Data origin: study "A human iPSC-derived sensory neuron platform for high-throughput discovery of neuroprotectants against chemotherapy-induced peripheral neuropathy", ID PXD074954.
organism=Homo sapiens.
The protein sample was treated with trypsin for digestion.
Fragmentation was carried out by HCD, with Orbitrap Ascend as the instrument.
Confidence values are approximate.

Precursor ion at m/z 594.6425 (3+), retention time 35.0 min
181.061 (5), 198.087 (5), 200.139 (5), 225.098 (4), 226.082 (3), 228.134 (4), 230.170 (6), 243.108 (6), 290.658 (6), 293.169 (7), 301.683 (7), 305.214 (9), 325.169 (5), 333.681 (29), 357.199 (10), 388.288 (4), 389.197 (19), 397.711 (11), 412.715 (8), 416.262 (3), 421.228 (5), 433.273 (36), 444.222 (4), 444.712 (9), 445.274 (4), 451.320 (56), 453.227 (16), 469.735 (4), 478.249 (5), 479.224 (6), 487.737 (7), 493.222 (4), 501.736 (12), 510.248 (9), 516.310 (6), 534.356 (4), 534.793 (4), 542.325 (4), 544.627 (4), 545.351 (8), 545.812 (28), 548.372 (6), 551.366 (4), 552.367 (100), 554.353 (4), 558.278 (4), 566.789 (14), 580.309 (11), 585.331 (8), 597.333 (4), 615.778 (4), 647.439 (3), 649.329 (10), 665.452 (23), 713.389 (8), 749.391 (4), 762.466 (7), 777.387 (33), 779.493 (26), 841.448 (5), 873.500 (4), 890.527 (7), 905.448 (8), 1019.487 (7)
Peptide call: [TMTpro]-QM[Oxidation]S[Phospho]QQNLTK[TMTpro]
Confidence in the match: confident
Next best: none found
Modified residues: a TMTpro tag on the N-terminus, oxidation on M2, phosphorylation on S3 and a TMTpro tag on K9
Elemental formula: C59[13C]14H127N16[15N]4O26PS
Calculated mass: 1780.9040 Da
Matched intensity: 53%
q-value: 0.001
Neutral mass: 1780.906 Da
Stretches of unproven order: S3-Q5
Assignments: 200.14 (NL-CO internal), 228.13 (NL internal), 243.11 (QN internal), 305.21 (cleaved tag), 433.27 (b1+), 445.27 (y5-H2O++), 451.32 (y1+), 516.31 (b2-CH4SO+), 534.36 (y2-H2O+), 552.37 (y2+), 580.31 (b2+), 647.44 (y3-H2O+), 649.33 (b3-H3PO4+), 665.45 (y3+), 762.47 (y4-NH3+), 777.39 (b4-H3PO4+), 779.49 (y4+), 890.53 (y5-NH3+), 905.45 (b5-H3PO4+), 1019.49 (b6-H3PO4+)